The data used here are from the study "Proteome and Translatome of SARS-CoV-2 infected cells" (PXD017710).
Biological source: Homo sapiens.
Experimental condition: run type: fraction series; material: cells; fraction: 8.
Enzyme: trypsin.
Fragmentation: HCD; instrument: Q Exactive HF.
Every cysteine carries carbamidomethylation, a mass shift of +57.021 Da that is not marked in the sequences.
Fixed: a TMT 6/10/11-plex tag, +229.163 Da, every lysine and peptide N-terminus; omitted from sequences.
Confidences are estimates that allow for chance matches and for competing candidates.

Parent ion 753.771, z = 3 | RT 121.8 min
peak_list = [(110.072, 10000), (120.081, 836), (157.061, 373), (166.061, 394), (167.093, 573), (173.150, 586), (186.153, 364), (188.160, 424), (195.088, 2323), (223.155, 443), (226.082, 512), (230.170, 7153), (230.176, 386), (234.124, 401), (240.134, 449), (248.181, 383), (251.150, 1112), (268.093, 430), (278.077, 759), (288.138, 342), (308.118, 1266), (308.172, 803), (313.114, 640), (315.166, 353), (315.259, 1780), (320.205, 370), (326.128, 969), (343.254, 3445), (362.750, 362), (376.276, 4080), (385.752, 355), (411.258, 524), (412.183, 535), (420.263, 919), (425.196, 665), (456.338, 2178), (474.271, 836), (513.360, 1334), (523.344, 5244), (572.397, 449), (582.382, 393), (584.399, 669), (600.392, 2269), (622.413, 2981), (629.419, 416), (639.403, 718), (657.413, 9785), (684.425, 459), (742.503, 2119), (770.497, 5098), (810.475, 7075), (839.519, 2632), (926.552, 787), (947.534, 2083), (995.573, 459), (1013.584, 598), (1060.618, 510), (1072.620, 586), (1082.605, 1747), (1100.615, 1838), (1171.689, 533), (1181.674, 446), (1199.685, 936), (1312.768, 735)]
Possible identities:
* ILGSGIS(-h2o)SSSVLHGMVFK - likely, 80%
* ILGSGISS(-h2o)SSVLHGMVFK - unlikely, 5%
* none of these - unlikely, 15%
Protein's organism: Homo sapiens
Measured neutral mass: 2258.291 Da
Identified fragments for the leading candidate:
mz,ion
110.072,immonium H
120.081,immonium F
157.061,int(S(-h2o)S)
167.093,int(HG-CO)
195.088,int(HG)
223.155,int(LH-CO)
230.170,cleaved tag
240.134,int(GIS(-h2o))
251.150,int(LH)
288.138,int(GMV)
308.172,int(LHG)
315.166,int(LGSG)
315.259,a1
326.128,int(HGM)
343.254,b1
376.276,y1
425.196,int(HGMV)
456.338,b2
474.271,y6^2+
513.360,b3
523.344,y2
572.397,a4
582.382,b4-H2O
600.392,b4
622.413,y3
629.419,a5
639.403,b5-H2O
657.413,b5
742.503,a6
770.497,b6
810.475,y5
839.519,b7
926.552,b8
947.534,y6
995.573,b9-H2O
1013.584,b9
1060.618,y7
1072.620,a10
1082.605,b10-H2O
1100.615,b10
1171.689,a11
1181.674,b11-H2O
1199.685,b11
1312.768,b12